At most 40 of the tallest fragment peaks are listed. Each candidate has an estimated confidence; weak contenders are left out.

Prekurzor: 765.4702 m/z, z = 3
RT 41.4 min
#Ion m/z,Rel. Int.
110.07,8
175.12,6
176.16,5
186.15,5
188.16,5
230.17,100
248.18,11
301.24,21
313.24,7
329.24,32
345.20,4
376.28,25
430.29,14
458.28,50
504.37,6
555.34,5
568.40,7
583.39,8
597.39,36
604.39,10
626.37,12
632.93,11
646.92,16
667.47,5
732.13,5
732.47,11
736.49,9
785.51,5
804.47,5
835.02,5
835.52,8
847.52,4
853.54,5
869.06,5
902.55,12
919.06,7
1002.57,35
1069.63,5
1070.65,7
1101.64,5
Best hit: [TMT6plex]-VEPAPLK[TMT6plex]VPTAEK[Succinyl]K[TMT6plex] (confidence 85%)
Mods: a TMT 6/10/11-plex tag on the N-terminus, a TMT 6/10/11-plex tag on K7, succinylation on K13 and a TMT 6/10/11-plex tag on K14; Theoretical neutral mass: 2293.3866 Da; Matched intensity: 75%; Backbone bonds with an ion: 9 of 13; Residues the ladder does not order: P5-K7, P9-T10, A11-E12
Assigned peaks: whole tag 230.17, a1 301.24, b1 329.24, y1 376.28, a2 430.29, b2 458.28, b3 555.34, internal PLK[TMT6plex] 568.40, b7^2 597.39, y2 604.39, b4 626.37, b8^2 646.92, internal PLK[TMT6plex]V 667.47, internal PAPLK[TMT6plex] 736.49, y4 804.47, y10^2 835.02, y10^2+i 835.52, y12^2 919.06, y6 1002.57, y7 1101.64

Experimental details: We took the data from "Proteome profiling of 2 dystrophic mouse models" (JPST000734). The sample was obtained from Mus musculus. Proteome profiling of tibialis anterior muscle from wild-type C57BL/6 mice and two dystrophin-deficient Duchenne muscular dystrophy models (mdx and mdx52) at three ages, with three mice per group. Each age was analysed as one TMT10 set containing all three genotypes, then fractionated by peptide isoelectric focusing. Recorded for this sample: strain: C57BL/6 background; material: tibialis anterior muscle; health: mixed: healthy and Duchenne muscular dystrophy models; time: 16 weeks of age; multiplexed genotypes: wild type, mdx, mdx52 (3 mice each); fraction: IEF fraction 72. The protease used was trypsin. The measurements used Q Exactive as the mass spectrometer and HCD for fragmentation.